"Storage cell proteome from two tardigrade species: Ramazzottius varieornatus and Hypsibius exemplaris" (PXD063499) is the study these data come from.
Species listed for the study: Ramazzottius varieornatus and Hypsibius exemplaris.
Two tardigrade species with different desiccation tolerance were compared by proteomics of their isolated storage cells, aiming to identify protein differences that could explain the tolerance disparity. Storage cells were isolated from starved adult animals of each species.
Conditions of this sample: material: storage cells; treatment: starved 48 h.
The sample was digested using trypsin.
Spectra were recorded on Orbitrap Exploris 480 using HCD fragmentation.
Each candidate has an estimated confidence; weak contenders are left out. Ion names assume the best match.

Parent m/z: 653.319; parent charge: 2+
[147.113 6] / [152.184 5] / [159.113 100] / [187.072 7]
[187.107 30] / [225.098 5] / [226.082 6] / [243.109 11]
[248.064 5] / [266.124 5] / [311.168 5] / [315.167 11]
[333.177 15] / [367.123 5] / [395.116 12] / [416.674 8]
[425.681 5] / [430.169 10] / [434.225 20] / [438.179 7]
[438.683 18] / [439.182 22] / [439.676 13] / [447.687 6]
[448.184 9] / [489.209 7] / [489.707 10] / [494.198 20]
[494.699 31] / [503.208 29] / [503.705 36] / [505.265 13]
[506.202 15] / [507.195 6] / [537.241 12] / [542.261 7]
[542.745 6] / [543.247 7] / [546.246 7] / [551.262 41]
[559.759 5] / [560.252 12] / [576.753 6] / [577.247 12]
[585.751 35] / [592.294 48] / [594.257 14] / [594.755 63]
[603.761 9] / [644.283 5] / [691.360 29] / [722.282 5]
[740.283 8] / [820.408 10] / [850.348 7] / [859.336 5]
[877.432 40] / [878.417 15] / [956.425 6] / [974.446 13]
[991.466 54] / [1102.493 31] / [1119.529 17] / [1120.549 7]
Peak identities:
m/z 147.113: y1
m/z 159.113: a2
m/z 187.072: int(GE)
m/z 187.107: b2
m/z 243.109: int(QN)
m/z 315.167: b3
m/z 333.177: y3
m/z 434.225: y4
m/z 505.265: y5
m/z 551.262: y11-18(2+)
m/z 592.294: y6
m/z 691.360: y7
m/z 820.408: y8
m/z 877.432: y9
m/z 956.425: b10-17
m/z 974.446: y10-17
m/z 991.466: y10
m/z 1102.493: y11-17
m/z 1119.529: y11
Leading candidate: SVQNGEVSATGEK (near certain, 99%)
Molecular formula: C52H88N16O23 | Intensity explained: 48% | Bonds covered: 10 of 12 | Observed mass: 1304.623 Da | Order taken from the database: S1-V2, G11-E12